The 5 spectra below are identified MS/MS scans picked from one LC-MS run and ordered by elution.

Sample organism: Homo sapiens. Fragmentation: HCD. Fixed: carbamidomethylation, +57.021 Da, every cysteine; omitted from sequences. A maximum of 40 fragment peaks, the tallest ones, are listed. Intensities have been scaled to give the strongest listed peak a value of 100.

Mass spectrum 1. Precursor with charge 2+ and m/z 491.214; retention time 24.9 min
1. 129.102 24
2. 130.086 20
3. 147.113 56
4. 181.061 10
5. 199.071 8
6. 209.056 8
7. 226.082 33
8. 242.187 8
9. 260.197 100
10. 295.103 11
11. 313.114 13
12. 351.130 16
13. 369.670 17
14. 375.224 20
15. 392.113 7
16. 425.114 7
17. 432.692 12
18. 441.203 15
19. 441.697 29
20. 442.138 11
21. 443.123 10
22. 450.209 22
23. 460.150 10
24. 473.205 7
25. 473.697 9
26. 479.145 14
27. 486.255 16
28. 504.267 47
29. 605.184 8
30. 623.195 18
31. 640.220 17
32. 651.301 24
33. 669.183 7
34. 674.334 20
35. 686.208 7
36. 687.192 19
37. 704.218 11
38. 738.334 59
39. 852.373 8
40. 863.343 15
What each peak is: y(1) 147.113 | y(2) 260.197 | y(3) 375.224 | y(4) 504.267 | y(5) 651.301 | y(6) 738.334 | y(6)++ 369.670 | y(7) 852.373 | y(1)-H2O 129.102 | y(1)-NH3 130.086 | y(2)-H2O 242.187 | y(4)-H2O 486.255 | y(6)-CH4SO 674.334 | b(2)-H2O 226.082 | b(3)-H2O 313.114 | b(4)-H2O 460.150 | b(6)-H2O 704.218 | int. M[Oxidation]ED 392.113 | int. SM[Oxidation]ED 479.145
Rank 1: ENSM[Oxidation]EDIK
Confidence: 99%
Modified residues: oxidation on M4 | Monoisotopic mass: 980.4121 Da | Explained intensity: 65% | Bonds covered: 7 of 7 | Organism: Homo sapiens | Observed mass: 980.413 Da | Order not shown by the fragments: none

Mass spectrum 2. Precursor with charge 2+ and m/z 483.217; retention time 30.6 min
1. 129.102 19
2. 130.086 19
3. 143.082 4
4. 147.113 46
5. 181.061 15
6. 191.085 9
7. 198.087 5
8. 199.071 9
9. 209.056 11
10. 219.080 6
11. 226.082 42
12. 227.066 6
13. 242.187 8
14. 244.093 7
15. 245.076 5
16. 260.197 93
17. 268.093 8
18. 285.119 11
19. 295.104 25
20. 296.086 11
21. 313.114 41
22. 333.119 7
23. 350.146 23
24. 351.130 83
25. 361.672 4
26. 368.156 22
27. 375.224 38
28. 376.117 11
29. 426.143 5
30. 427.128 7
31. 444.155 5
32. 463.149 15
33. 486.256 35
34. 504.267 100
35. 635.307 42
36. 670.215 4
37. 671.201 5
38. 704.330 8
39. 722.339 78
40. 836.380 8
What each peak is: y(1) 147.113 | y(2) 260.197 | y(3) 375.224 | y(4) 504.267 | y(5) 635.307 | y(6) 722.339 | y(6)++ 361.672 | y(7) 836.380 | b(2) 244.093 | y(1)-H2O 129.102 | y(1)-NH3 130.086 | y(2)-H2O 242.187 | y(4)-H2O 486.256 | y(6)-H2O 704.330 | b(2)-H2O 226.082 | b(2)-NH3 227.066 | b(3)-H2O 313.114 | b(4)-H2O 444.155 | int. SM-CO 191.085 | int. SM 219.080 | int. ED 245.076 | int. MED 376.117 | int. SMED 463.149
Rank 1: ENSMEDIK
Confidence: 99%
Modified residues: none | Monoisotopic mass: 964.4172 Da | Explained intensity: 72% | Bonds covered: 7 of 7 | Organism: Homo sapiens | Observed mass: 964.419 Da | Order not shown by the fragments: none

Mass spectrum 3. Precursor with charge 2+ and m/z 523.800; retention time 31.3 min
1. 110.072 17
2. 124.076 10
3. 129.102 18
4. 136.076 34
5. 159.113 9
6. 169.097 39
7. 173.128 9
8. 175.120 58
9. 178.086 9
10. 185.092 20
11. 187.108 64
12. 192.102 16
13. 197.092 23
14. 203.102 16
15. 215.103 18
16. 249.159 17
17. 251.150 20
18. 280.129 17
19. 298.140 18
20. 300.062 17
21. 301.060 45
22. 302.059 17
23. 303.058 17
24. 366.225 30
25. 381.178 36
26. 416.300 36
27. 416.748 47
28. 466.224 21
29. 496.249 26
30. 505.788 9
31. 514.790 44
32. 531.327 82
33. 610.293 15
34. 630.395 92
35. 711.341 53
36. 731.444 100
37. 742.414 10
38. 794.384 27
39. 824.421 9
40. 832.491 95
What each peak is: y(1) 175.120 | y(3) 416.300 | y(4) 531.327 | y(5) 630.395 | y(6) 731.444 | y(6)++ 366.225 | y(7) 832.491 | y(7)++ 416.748 | b(2) 215.103 | b(2)-H2O 197.092 | b(3)-H2O 298.140 | a(2) 187.108 | precursor-H2O++ 514.790 | int. TT-H2O 185.092 | int. TT 203.102
Rank 1: N[Deamidated]VTTVDLKR
Confidence: 90%
Modified residues: deamidation on N1 | Monoisotopic mass: 1045.5768 Da | Explained intensity: 59% | Bonds covered: 6 of 8 | Observed mass: 1045.585 Da | Order not shown by the fragments: N1-V2, L7-K8

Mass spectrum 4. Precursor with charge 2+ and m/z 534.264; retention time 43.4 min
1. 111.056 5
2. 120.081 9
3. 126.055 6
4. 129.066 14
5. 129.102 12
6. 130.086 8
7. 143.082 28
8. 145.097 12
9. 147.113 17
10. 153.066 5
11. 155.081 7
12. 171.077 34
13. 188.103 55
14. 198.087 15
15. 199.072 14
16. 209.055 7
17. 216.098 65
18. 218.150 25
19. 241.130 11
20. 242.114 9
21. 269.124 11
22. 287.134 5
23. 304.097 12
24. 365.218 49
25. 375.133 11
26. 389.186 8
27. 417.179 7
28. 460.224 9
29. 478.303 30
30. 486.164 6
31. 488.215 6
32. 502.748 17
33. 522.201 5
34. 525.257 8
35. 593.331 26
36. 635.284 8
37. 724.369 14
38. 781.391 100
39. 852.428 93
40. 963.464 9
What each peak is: y(1) 147.113 | y(2) 218.150 | y(3) 365.218 | y(4) 478.303 | y(5) 593.331 | y(6) 724.369 | y(7) 781.391 | y(8) 852.428 | b(2) 216.098 | b(3) 287.134 | y(1)-H2O 129.102 | y(1)-NH3 130.086 | b(2)-H2O 198.087 | b(2)-NH3 199.072 | b(3)-H2O 269.124 | a(2) 188.103 | precursor-H2O++ 525.257 | int. AG 129.066 | int. GMD 304.097 | int. AGMD 375.133 | int. GMDI 417.179 | imm F 120.081
Rank 1: NTAGMDIFAK
Confidence: 99%
Modified residues: none | Monoisotopic mass: 1066.5117 Da | Explained intensity: 76% | Bonds covered: 8 of 9 | Organism: Homo sapiens | Observed mass: 1066.513 Da | Order not shown by the fragments: N1-T2

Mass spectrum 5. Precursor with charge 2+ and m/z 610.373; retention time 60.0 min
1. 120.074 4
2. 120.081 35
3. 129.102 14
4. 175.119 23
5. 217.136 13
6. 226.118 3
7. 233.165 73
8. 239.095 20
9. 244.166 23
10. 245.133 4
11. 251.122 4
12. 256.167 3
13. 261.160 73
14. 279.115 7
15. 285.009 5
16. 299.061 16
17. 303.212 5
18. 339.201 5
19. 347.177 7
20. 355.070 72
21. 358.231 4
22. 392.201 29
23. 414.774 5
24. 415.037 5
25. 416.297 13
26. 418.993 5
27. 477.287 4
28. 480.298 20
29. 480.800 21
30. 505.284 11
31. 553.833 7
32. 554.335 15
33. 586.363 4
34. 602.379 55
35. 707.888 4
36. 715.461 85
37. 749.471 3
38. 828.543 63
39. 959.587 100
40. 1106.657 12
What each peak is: y(4) 416.297 | y(5) 602.379 | y(6) 715.461 | y(6)++ 358.231 | y(7) 828.543 | y(7)++ 414.774 | y(8) 959.587 | y(8)++ 480.298 | y(9) 1106.657 | y(9)++ 553.833 | b(2) 261.160 | b(3) 392.201 | b(4) 505.284 | a(2) 233.165 | int. MI 245.133 | imm F 120.081 | y(8)++ 13C 480.800
Rank 1: LFMILWLKGV
Confidence: 85%
Modified residues: none | Monoisotopic mass: 1218.7199 Da | Explained intensity: 70% | Bonds covered: 6 of 9 | Observed mass: 1218.731 Da | Order not shown by the fragments: L7-V10